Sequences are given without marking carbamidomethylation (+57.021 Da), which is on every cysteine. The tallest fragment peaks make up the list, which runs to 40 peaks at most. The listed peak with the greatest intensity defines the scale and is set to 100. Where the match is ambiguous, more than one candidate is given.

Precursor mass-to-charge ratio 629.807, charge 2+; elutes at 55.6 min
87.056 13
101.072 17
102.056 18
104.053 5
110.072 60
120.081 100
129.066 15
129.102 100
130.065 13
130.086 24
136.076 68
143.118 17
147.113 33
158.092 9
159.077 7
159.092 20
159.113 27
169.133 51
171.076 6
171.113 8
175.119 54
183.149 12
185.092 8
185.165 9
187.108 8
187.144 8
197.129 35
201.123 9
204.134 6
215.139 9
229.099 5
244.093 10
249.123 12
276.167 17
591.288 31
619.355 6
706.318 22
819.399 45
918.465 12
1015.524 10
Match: AGDPVLDWETR
Match probability: 0.99
Mods: none; Explained intensity: 30%; Backbone bonds with an ion: 8 of 10; Order not fixed by the main ion series: A1-G2, W8-E9
Identified fragments: 101.072: a2, 102.056: imm. E, 129.066: b2, 158.092: y1-NH3, 159.092: imm. W, 175.119: y1, 244.093: b3, 276.167: y2, 591.288: y4, 706.318: y5, 819.399: y6, 918.465: y7, 1015.524: y8

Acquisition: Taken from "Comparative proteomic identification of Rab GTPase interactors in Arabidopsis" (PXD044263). Sample origin: Arabidopsis thaliana. Sample details: strain: Col-0; material: roots; treatment: naphthyl acetic acid; dose: 5 µM; time: 3 days after treatment (17 days growth); medium: 0.3x Murashige and Skoog, 1% sucrose, liquid; extract: anti-GFP co-immunoprecipitation of crosslinked microsomes. The digestion used trypsin. The instrument in this experiment was Q Exactive.